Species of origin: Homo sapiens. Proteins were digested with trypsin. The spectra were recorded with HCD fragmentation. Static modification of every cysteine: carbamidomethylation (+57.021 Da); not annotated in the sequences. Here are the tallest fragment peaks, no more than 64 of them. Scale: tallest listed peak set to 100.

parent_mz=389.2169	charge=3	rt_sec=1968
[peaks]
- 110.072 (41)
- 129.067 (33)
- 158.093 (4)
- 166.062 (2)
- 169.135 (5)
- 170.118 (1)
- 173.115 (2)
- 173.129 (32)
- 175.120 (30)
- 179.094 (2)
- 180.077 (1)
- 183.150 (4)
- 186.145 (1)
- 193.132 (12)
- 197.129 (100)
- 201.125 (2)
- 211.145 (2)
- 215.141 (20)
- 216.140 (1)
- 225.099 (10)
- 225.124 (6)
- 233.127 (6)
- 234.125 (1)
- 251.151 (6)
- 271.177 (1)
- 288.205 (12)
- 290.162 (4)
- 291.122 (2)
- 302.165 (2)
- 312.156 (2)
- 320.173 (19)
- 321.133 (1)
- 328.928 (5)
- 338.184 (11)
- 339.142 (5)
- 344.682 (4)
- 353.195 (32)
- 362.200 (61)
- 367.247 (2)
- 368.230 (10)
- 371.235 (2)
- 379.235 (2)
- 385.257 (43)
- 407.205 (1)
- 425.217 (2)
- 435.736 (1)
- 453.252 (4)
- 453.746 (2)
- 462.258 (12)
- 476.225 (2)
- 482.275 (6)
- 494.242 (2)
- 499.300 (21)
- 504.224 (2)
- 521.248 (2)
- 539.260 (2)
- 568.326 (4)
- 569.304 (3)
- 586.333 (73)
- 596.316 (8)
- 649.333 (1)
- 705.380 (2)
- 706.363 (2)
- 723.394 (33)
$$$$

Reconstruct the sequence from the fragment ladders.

The precursor ion at m/z 389.2169 carries charge 3+, so its neutral mass is 1164.629 Da.

y series, read from the C-terminus, beginning at water plus a proton (19.018):
y1 175.120: +156.102 = R
y2 288.205: +113.085 = L/I
y3 385.257: +97.052 = P
y4 499.300: +114.043 = N
y5 586.333: +87.033 = S
y6 723.394: +137.061 = H
Gap from the last y ion to MH+: 442.24 = a gap of unknown composition

Putting the steps together: {442.24}HSNPLR. This is not a full sequence. Leu and Ile weigh the same, so both are written L.

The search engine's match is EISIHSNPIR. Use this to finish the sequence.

EISI accounts for the 442.24 gap (calc. 442.243).
Calculated mass 1164.625 Da; observed 1164.629 Da.

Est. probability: 0.90
Alternative assignments: EISIHSNPLR (0.10)
Annotated peaks for the leading candidate:
* 110.072 = Imm-H
* 158.093 = y1-NH3
* 173.129 = internal IS-CO
* 175.120 = y1
* 183.150 = internal PI-CO
* 193.132 = y3²⁺
* 201.125 = internal IS
* 211.145 = internal PI
* 215.141 = a2
* 225.099 = internal HS
* 225.124 = b2-H2O
* 251.151 = internal IH
* 271.177 = y2-NH3
* 288.205 = y2
* 312.156 = b3-H2O
* 320.173 = internal SIH-H2O
* 321.133 = internal HSN-H2O
* 338.184 = internal SIH
* 339.142 = internal HSN
* 353.195 = y6-H2O²⁺
* 362.200 = y6²⁺
* 367.247 = y3-H2O
* 368.230 = y3-NH3
* 385.257 = y3
* 425.217 = internal SIHS
* 453.252 = y8-H2O²⁺
* 453.746 = y8-NH3²⁺
* 462.258 = y8²⁺
* 482.275 = y4-NH3
* 499.300 = y4
* 568.326 = y5-H2O
* 569.304 = y5-NH3
* 586.333 = y5
* 649.333 = b6-H2O
* 705.380 = y6-H2O
* 706.363 = y6-NH3
* 723.394 = y6